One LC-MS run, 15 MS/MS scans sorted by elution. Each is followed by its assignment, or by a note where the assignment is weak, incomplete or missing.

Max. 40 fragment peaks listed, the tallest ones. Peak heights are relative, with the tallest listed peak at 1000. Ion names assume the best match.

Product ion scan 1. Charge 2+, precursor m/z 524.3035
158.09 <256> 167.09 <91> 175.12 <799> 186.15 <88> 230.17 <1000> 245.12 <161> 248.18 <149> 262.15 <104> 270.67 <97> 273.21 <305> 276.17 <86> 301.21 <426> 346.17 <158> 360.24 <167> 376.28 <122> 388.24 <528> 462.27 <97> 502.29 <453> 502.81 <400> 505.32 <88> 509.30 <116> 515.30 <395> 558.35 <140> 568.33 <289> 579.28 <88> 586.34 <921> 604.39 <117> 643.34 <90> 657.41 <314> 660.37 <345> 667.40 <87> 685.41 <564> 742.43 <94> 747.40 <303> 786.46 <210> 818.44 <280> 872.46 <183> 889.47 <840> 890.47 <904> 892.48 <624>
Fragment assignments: 175.12 y1 +R; 262.15 y2 +S; 462.27 y4 +VT; 660.37 y6 +PT; 747.40 y7 +S; 301.21 b1 +[TMT6plex]-A; 388.24 b2 +S; 586.34 b4 +PT; 685.41 b5 +V; 786.46 b6 +T; 158.09 y1-NH3; 245.12 y2-NH3; 346.17 y3-NH3; 643.34 y6-NH3; 568.33 b4-H2O; 667.40 b5-H2O; 273.21 a1; 360.24 a2; 558.35 a4; 657.41 a5; 515.30 p-H2O++; 230.17 cleaved tag
Assignment: [TMT6plex]-ASPTVTSR (confidence 90%)
Mods: a TMT 6/10/11-plex tag on the N-terminus
Cleavages seen: 6 of 7
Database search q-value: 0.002

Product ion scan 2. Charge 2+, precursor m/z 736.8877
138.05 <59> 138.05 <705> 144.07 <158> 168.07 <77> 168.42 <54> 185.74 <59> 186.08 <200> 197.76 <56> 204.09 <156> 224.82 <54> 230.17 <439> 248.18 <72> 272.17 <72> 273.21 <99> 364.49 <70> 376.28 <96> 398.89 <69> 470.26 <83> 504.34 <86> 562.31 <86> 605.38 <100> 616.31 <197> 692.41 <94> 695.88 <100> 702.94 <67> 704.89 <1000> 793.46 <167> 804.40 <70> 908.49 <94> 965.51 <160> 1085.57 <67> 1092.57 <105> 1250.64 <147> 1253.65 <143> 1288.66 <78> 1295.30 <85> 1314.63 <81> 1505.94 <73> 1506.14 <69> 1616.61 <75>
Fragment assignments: 376.28 y1 +K[TMT6plex]; 504.34 y2 +Q; 605.38 y3 +T; 692.41 y4 +S; 793.46 y5 +T; 908.49 y6 +D; 1092.57 y8-CH4SO; 616.31 b4-CH4SO; 804.40 b6-CH4SO; 704.89 p-CH4SO++; 230.17 cleaved tag
Assignment: [TMT6plex]-STM[Oxidation]DTSTQK[TMT6plex] (confidence 90%)
Mods: a TMT 6/10/11-plex tag on the N-terminus, oxidation on M3 and a TMT 6/10/11-plex tag on K9
Cleavages seen: 6 of 8
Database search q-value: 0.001

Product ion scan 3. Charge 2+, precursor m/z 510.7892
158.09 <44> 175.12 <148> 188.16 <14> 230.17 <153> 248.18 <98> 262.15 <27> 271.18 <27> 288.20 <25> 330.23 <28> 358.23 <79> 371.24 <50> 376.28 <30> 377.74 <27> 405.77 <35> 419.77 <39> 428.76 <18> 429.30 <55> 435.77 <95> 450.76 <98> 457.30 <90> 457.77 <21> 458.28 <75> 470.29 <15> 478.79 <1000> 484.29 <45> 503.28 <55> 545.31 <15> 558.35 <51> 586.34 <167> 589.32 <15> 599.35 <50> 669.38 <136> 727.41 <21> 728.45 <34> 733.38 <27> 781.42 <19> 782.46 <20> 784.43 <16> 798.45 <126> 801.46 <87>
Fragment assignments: 175.12 y1 +R; 288.20 y2 +L; 586.34 b4; 733.38 b5 +M[Oxidation]; 158.09 y1-NH3; 271.18 y2-NH3; 371.24 y3-CH4SO; 669.38 b5-CH4SO; 782.46 b6-CH4SO; 558.35 a4; 478.79 p-CH4SO++; 230.17 cleaved tag
Assignment: [TMT6plex]-LGDAM[Oxidation]LR (confidence 30%); else [TMT6plex]-PGTTM[Oxidation]LR (confidence 20%); else [TMT6plex]-MAATELR (confidence 15%)
The fragments do not clearly separate these candidates.

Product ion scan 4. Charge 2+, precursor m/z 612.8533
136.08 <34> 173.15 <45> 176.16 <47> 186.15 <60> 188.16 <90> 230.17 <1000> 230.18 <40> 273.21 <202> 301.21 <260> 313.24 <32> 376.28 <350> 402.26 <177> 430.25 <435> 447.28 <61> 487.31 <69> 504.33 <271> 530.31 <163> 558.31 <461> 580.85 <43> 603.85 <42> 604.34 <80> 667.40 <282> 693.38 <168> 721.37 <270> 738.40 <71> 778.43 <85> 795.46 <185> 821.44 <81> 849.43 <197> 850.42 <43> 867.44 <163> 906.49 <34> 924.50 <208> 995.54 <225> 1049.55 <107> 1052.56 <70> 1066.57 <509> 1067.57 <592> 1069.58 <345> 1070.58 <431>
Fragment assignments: 376.28 y1 +K[TMT6plex]; 504.33 y3 +AG; 667.40 y4 +Y; 924.50 y7 +AAD; 301.21 b1 +[TMT6plex]-A; 558.31 b4 +AAD; 721.37 b5 +Y; 849.43 b7 +AG; 487.31 y3-NH3; 906.49 y7-H2O; 273.21 a1; 530.31 a4; 693.38 a5; 821.44 a7; 603.85 p-H2O++; 604.34 p-NH3++; 136.08 immonium Y; 230.17 cleaved tag
Assignment: [TMT6plex]-AAADYAGK[TMT6plex] (confidence 40%)

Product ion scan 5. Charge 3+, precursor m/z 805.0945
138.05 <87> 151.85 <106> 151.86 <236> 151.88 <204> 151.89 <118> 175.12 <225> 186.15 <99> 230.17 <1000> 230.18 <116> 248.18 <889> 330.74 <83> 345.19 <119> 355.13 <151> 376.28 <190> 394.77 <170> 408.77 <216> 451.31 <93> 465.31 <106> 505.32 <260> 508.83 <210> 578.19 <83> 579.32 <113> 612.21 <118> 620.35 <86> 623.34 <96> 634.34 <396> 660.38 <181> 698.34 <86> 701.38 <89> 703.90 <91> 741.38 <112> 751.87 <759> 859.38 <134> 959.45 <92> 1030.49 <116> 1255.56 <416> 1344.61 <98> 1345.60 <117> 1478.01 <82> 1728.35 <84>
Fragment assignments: 376.28 y1 +K[TMT6plex]; 505.32 y2 +E; 620.35 y3 +D; 408.77 b3++ +[TMT6plex]-K[TMT6plex]TQ; 465.31 b4++ +L; 508.83 b5++ +S; 660.38 b8++ +TSD; 703.90 b9++ +S; 345.19 y4-H2O++; 230.17 cleaved tag
Assignment: [TMT6plex]-K[TMT6plex]TQLSTSDSEGNSDEK[TMT6plex] (confidence 98%)
Mods: a TMT 6/10/11-plex tag on the N-terminus, a TMT 6/10/11-plex tag on K1 and a TMT 6/10/11-plex tag on K16
Cleavages seen: 8 of 15
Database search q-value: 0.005

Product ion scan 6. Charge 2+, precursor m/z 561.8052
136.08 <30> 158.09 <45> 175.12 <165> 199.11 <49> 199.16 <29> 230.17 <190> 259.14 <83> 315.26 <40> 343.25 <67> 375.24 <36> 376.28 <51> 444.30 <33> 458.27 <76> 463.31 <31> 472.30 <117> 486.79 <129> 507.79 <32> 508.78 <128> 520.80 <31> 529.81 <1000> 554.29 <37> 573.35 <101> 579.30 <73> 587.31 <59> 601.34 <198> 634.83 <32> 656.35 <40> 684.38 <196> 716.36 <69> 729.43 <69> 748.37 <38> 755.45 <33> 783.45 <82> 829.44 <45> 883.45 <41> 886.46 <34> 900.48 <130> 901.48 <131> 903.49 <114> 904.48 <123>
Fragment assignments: 175.12 y1 +R; 375.24 y3 +VT; 343.25 b1 +[TMT6plex]-L; 472.30 b2 +E; 601.34 b3 +E; 748.37 b4 +M[Oxidation]; 158.09 y1-NH3; 259.14 y2-NH3; 458.27 y4-CH4SO; 587.31 y5-CH4SO; 716.36 y6-CH4SO; 684.38 b4-CH4SO; 783.45 b5-CH4SO; 829.44 b5-H2O; 315.26 a1; 444.30 a2; 573.35 a3; 529.81 p-CH4SO++; 230.17 cleaved tag
Assignment: [TMT6plex]-LEEM[Oxidation]VTR (confidence 55%)

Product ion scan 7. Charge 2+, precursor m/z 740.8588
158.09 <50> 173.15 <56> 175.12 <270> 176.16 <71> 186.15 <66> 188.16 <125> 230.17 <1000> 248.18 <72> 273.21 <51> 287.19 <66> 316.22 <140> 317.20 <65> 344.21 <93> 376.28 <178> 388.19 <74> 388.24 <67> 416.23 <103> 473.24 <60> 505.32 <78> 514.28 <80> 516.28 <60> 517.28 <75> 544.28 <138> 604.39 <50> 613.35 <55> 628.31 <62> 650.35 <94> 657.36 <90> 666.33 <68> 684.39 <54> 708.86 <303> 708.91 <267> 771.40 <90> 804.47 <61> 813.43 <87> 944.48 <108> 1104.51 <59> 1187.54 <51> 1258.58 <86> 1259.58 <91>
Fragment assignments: 175.12 y1 +R; 517.28 y4 +NID; 944.48 y8; 1104.51 y9 +C[Carbamidomethyl]; 158.09 y1-NH3; 628.31 y5-H2O; 473.24 b2-CH4SO; 544.28 b3-CH4SO; 657.36 b4-CH4SO; 771.40 b5-CH4SO; 708.86 p-CH4SO++; 230.17 cleaved tag
Assignment: [TMT6plex]-M[Oxidation]C[Carbamidomethyl]ALNENIDR (confidence 85%)
Mods: a TMT 6/10/11-plex tag on the N-terminus, oxidation on M1 and carbamidomethylation on C2
Cleavages seen: 4 of 9
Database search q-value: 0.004

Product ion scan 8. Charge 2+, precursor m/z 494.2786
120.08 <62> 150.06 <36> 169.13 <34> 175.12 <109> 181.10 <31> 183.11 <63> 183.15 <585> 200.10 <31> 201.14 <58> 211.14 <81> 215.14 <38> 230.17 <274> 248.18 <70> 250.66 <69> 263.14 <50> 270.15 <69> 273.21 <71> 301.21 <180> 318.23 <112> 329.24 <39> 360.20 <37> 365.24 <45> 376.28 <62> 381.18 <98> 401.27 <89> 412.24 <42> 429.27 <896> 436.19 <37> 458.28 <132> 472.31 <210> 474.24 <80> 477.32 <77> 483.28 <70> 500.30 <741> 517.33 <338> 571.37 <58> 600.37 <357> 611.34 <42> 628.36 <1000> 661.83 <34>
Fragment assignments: 150.06 y1 +M; 263.14 y2 +I; 360.20 y3 +P; 301.21 b1 +[TMT6plex]-A; 429.27 b2 +Q; 500.30 b3 +A; 628.36 b4 +Q; 412.24 b2-NH3; 483.28 b3-NH3; 611.34 b4-NH3; 273.21 a1; 401.27 a2; 472.31 a3; 600.37 a4; 183.15 internal PI-CO; 200.10 internal QA; 211.14 internal PI; 230.17 cleaved tag
Assignment: [TMT6plex]-AQAQPIM (confidence 80%)

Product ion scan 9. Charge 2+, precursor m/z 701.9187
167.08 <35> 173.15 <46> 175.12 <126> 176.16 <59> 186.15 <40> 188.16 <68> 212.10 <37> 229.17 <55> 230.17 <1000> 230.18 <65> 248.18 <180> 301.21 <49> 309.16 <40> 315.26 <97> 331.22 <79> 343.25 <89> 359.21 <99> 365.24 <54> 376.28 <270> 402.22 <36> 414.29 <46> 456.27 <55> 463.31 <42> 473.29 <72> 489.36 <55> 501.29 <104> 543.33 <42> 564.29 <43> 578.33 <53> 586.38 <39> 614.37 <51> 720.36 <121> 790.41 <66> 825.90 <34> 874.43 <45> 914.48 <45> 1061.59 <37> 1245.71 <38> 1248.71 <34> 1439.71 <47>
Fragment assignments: 376.28 y1 +K[TMT6plex]; 489.36 y2 +L; 343.25 b1 +[TMT6plex]-I; 414.29 b2 +A; 543.33 b3 +E; 914.48 b6 +QNE; 315.26 a1; 230.17 cleaved tag
Assignment: [TMT6plex]-IAEQNELK[TMT6plex] (confidence 70%)

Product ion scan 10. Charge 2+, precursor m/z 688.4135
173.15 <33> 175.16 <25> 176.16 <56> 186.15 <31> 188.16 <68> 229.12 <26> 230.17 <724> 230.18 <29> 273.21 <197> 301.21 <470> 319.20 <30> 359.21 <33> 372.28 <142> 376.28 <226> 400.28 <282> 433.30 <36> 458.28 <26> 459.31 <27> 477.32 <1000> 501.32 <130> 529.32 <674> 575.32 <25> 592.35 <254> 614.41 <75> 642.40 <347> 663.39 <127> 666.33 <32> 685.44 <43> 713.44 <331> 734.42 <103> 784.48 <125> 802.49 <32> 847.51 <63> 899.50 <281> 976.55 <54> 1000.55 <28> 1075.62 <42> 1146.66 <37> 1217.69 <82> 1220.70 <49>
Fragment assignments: none made
Assignment: no reliable match

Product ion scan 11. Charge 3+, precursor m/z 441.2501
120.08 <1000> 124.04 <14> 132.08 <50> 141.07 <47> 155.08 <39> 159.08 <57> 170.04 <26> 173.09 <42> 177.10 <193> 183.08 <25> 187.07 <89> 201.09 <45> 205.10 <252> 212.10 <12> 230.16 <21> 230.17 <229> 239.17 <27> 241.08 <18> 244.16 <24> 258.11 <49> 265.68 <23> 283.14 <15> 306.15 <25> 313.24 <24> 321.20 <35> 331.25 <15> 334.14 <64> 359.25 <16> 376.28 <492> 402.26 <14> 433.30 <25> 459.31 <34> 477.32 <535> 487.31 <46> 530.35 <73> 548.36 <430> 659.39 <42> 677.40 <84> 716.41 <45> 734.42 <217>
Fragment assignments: 376.28 y1 +K[TMT6plex]; 433.30 y2 +G; 487.31 b3 +[TMT6plex]-GVT; 359.25 y1-NH3; 459.31 a3; 230.17 cleaved tag
Assignment: [TMT6plex]-GVTAEDSGK[TMT6plex] (confidence 25%); else [TMT6plex]-AVEDEATK[TMT6plex] picked at isotope +1 (confidence 10%)
The fragments do not clearly separate these candidates.

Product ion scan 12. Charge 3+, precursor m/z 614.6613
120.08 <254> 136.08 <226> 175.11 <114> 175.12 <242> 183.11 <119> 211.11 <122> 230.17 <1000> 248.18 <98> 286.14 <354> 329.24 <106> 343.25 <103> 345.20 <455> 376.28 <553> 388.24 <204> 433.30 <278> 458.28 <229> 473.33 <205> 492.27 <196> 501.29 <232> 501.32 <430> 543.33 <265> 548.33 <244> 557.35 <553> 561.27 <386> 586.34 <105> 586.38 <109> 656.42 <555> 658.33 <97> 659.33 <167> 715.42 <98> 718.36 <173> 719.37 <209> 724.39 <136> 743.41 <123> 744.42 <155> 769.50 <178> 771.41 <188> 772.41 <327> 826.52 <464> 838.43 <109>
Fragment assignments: 376.28 y1 +K[TMT6plex]; 724.39 b4; 838.43 b5 +N; 715.42 y4-H2O; 120.08 immonium F; 230.17 cleaved tag
Assignment: [TMT6plex]-AFFENAAEDLEK[TMT6plex] (confidence 55%)

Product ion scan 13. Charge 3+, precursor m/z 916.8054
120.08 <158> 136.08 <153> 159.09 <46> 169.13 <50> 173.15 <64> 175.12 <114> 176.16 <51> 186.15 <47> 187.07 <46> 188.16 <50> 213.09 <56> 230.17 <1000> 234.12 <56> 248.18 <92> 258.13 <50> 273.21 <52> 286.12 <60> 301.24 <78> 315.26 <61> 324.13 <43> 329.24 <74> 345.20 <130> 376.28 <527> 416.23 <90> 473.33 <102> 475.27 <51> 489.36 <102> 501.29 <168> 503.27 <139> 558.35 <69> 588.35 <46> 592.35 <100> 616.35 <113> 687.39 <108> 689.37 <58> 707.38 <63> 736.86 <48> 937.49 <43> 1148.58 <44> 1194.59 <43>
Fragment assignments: 376.28 y1 +K[TMT6plex]; 592.35 y3 +TD; 707.38 y4 +D; 345.20 b1 +[TMT6plex]-D; 416.23 b2 +A; 503.27 b3 +S; 616.35 b4 +L; 687.39 b5 +A; 689.37 y4-H2O; 475.27 a3; 588.35 a4; 120.08 immonium F; 230.17 cleaved tag
Assignment: [TMT6plex]-DASLAFFDDC[Carbamidomethyl]VDK[TMT6plex]VDTDK[TMT6plex] (confidence 90%)
Mods: a TMT 6/10/11-plex tag on the N-terminus, carbamidomethylation on C10, a TMT 6/10/11-plex tag on K13 and a TMT 6/10/11-plex tag on K18
Cleavages seen: 8 of 17
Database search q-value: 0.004

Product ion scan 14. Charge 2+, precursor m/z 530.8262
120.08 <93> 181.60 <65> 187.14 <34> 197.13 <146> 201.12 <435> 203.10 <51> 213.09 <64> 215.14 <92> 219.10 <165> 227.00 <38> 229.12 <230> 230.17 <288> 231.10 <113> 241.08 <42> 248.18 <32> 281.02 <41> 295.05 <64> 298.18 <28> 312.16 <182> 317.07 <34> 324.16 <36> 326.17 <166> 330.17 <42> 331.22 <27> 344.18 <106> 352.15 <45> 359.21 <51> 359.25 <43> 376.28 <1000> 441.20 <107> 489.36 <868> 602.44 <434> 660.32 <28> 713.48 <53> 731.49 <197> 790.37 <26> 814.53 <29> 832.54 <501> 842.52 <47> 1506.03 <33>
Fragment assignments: 376.28 y1 +K[TMT6plex]; 489.36 y2 +I; 231.10 b2 +[Acetyl]-ST; 344.18 b3 +L; 359.25 y1-NH3; 213.09 b2-H2O; 326.17 b3-H2O; 203.10 a2; 230.17 cleaved tag
Assignment: [Acetyl]-STLLDIK[TMT6plex] (confidence 50%)

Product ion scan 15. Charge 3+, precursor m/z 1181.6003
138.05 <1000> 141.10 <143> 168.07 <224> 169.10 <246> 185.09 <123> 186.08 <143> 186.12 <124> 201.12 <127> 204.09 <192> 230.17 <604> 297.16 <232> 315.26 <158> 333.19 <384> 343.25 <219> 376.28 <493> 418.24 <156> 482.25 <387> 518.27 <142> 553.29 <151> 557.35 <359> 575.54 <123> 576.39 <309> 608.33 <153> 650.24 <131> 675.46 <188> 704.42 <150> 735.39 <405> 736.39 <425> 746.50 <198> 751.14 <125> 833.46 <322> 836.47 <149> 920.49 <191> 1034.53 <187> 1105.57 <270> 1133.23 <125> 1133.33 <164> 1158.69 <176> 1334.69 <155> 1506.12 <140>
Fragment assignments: 376.28 y1 +K[TMT6plex]; 576.39 y3 +SI; 675.46 y4 +V; 746.50 y5 +A; 1158.69 y9; 343.25 b1 +[TMT6plex]-L; 557.35 b3 +VD; 704.42 b4 +F; 833.46 b5 +E; 315.26 a1; 297.16 internal PAQ; 230.17 cleaved tag
Assignment: [TMT6plex]-LVDFEPTYDSDDPAQFVTDPSVEAVSIK[TMT6plex] (confidence 90%)
Mods: a TMT 6/10/11-plex tag on the N-terminus and a TMT 6/10/11-plex tag on K28
Cleavages seen: 9 of 27
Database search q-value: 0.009

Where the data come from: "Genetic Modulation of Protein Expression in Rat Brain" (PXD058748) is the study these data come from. organism=Rattus norvegicus. The sample: material: whole brain. Proteolysis: trypsin. Instrument: Orbitrap Fusion, HCD.